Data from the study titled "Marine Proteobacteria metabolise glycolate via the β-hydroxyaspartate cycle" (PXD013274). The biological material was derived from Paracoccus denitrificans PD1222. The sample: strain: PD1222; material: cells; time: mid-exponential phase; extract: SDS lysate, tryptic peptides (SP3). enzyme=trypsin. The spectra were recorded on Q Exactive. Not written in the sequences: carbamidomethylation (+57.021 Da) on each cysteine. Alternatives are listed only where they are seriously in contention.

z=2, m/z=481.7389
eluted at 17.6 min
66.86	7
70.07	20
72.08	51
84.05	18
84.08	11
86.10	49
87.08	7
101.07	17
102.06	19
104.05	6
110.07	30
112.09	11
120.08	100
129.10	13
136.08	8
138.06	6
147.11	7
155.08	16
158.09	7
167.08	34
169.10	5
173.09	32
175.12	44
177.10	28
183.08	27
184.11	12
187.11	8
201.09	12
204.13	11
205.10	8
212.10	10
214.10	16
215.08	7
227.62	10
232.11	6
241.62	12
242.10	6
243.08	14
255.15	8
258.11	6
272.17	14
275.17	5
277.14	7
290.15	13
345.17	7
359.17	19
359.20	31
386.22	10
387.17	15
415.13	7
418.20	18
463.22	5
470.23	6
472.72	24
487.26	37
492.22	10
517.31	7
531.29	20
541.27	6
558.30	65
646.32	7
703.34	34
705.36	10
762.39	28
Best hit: EAGFAQSPR, 0.99
Modified residues: none; Calculated monoisotopic mass: 961.4617 Da; Precursor mass error: +1.6 ppm; Explained intensity: 51%; Backbone bonds with an ion: 7 of 8; Source protein: 1-deoxy-D-xylulose 5-phosphate reductoisomerase (dxr, A1B969); Location: 359-367; Residues the ladder does not order: E1-A2
Peaks accounted for: 70.07 -> immonium P; 84.05 -> immonium E-H2O; 101.07 -> immonium Q; 102.06 -> a1; 112.09 -> immonium R-NH3; 120.08 -> immonium F; 158.09 -> y1-NH3; 173.09 -> a2; 175.12 -> y1; 177.10 -> int(GF-CO); 183.08 -> b2-H2O; 201.09 -> b2; 205.10 -> int(GF); 255.15 -> y2-NH3; 258.11 -> b3; 272.17 -> y2; 359.20 -> y3; 387.17 -> b4-H2O; 470.23 -> y4-NH3; 487.26 -> y4; 541.27 -> y5-NH3; 558.30 -> y5; 705.36 -> y6; 762.39 -> y7
Probable co-eluting peptide: QMGDLQDR (2+), giving 290.15 -> y2; 418.20 -> y3; 531.29 -> y4; 646.32 -> y5; 703.34 -> y6